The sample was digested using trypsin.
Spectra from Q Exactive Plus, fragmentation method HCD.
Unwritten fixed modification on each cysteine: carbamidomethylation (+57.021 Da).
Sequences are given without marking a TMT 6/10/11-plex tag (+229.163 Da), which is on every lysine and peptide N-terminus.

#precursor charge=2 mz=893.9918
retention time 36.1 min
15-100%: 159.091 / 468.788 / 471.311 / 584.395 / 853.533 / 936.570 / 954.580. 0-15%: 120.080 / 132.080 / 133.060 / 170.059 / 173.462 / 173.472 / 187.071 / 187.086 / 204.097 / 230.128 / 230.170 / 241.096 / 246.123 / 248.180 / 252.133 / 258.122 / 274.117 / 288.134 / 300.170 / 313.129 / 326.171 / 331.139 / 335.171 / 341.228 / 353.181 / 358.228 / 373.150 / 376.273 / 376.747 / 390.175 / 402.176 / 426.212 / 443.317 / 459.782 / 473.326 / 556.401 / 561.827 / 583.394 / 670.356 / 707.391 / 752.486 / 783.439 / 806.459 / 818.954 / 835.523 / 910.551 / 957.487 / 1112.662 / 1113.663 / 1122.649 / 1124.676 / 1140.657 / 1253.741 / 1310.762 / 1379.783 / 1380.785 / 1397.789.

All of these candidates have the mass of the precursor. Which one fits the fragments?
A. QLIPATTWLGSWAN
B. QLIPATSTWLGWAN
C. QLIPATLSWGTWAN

(A)
Matching b and y ions: 13 for A, 9 for B and 9 for C.

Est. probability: 90%
Assigned peaks:
133.060: y1
204.097: y2
390.175: y3
358.228: b1
471.311: b2
584.395: b3
752.486: b5
853.533: b6
954.580: b7
1140.657: b8
1253.741: b9
1310.762: b10
1397.789: b11
187.071: y2-NH3
373.150: y3-NH3
835.523: b6-H2O
936.570: b7-H2O
1122.649: b8-H2O
1379.783: b11-H2O
443.317: a2
556.401: a3
1112.662: a8
230.128: int. WA-CO
246.123: int. SW-CO
258.122: int. WA
274.117: int. SW
288.134: int. TW
300.170: int. WL
313.129: int. GSW-H2O
331.139: int. GSW
402.176: int. GSWA
670.356: int. PATTWL
159.091: Imm-W
230.170: intact tag
1113.663: a8 iso1
1380.785: b11-H2O iso1